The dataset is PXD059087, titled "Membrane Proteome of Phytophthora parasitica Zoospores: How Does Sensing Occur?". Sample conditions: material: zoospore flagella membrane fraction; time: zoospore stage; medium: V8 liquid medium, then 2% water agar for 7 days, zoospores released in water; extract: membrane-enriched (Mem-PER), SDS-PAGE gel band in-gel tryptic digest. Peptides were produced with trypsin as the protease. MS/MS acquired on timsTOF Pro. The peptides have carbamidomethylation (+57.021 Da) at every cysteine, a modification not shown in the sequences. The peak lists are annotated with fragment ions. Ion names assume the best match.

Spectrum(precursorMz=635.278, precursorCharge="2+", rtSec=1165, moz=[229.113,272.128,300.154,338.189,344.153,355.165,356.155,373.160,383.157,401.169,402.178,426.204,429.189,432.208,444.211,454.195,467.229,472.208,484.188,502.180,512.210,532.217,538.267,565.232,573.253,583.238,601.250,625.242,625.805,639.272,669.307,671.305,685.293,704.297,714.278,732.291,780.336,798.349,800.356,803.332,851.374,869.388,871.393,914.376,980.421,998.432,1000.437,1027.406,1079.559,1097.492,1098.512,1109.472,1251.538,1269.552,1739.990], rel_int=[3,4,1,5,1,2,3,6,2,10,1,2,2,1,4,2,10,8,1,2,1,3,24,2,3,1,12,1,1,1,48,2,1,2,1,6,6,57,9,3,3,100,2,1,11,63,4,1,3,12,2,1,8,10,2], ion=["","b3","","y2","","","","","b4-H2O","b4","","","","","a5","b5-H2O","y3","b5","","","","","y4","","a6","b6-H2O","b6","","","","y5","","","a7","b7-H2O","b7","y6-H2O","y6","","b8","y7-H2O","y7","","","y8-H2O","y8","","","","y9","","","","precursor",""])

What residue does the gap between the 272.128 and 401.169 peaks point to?
Difference 129.041, in line with glutamate (E) (residue mass 129.043).

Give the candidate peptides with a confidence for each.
{"GDVEAEMAEYR": "99%"}

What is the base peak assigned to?
The identity of the m/z 869.388 peak is y7: the last 7 residues (AEMAEYR), charge 1+.

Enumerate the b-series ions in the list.
b3, b4, b5, b6, b7 and b8.

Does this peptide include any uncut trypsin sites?
No, none.

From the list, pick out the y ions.
y2, y3, y4, y5, y6, y7, y8 and y9.